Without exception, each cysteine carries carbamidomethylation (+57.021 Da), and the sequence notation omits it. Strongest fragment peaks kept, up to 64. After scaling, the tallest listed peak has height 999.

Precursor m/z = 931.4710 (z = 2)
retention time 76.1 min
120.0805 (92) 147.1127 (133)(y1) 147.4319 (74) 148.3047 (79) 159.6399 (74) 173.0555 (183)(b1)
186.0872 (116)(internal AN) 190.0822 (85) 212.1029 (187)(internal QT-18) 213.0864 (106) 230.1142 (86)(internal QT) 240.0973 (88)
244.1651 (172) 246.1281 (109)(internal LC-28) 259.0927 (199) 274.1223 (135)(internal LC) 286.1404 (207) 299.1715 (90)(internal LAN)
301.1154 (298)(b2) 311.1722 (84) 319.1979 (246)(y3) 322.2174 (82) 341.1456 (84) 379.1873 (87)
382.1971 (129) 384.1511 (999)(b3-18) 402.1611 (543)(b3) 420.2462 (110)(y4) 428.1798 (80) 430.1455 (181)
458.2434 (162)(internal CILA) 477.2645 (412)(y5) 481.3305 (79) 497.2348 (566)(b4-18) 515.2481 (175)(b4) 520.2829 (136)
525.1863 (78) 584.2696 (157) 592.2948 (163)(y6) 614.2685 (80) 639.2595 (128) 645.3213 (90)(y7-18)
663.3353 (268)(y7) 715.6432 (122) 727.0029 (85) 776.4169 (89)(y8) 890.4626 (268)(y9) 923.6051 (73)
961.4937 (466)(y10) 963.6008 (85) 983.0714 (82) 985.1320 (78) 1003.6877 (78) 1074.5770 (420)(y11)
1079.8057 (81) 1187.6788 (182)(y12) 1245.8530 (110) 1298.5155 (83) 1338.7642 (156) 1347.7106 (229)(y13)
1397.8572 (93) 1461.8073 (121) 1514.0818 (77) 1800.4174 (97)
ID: (carb)-EQTLCILANIADGTTAK (high)
Elemental formula: C77H132N22O29S
Precursor error: +1.2 ppm
Explained intensity: 63%
Bond coverage: 15 of 16
Order not shown by the fragments: T15-A16

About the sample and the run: Sample organism: Homo sapiens. Sample conditions: clinical group: histologically normal; time: adult; material: monocytes; extract: basic reversed-phase peptide fractionation; method: basic reversed-phase fractionation, LTQ Orbitrap Elite; fraction: 21. Cleaved with trypsin. Fragmentation mode: HCD.